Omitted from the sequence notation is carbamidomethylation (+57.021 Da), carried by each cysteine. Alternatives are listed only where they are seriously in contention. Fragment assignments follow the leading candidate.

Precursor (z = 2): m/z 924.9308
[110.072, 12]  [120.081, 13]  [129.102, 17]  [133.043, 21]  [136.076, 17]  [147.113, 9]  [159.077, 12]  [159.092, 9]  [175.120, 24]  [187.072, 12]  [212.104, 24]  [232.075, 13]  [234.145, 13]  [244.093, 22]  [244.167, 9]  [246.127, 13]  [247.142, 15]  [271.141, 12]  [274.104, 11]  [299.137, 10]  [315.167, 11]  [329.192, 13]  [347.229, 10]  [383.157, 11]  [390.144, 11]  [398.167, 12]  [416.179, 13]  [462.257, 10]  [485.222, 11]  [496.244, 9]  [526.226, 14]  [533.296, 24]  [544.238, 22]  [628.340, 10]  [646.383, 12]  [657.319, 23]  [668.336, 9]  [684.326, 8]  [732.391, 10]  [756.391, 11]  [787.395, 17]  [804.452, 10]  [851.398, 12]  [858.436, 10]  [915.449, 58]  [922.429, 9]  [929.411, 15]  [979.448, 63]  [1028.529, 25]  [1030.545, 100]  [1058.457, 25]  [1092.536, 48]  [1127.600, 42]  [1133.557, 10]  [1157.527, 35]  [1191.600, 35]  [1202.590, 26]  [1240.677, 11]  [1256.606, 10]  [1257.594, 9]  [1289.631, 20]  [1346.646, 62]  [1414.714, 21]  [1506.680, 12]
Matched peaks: 147.11 is y1; 234.15 is y2; 347.23 is y3; 462.26 is y4; 533.30 is y5; 646.38 is y6; 804.45 is y8; 1030.55 is y10; 1202.59 is y12; 1289.63 is y13; 1346.65 is y14; 159.08 is b2; 390.14 is b4; 129.10 is y1-H2O; 212.10 is b3-H2O; 485.22 is b5-H2O; 315.17 is int. LGSG; 133.04 is imm. C(cam)
Candidate: GTACLGSGDPESAIADLSK
Certainty: fairly high
Modified residues: only the fixed ones
Chemical formula: C75H125N21O31S
Calculated mass: 1847.8571 Da
Precursor mass error: -5.4 ppm
Explained intensity: 33%
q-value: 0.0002
Protein match: peptidylprolyl isomerase (Tb09.211.1350, Q38E20)
Protein positions: 298-316
Observed mass: 1847.847 Da
Order not shown by the fragments: G1-T2, A3-C4, G8-D9, P10-E11, S12-A13

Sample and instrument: The sample material stems from Trypanosoma brucei. Proteins were cut into peptides with trypsin. Note that the instrument was Q Exactive. Fragment m/z values are singly charged equivalents where a charge could be assigned, and as recorded otherwise.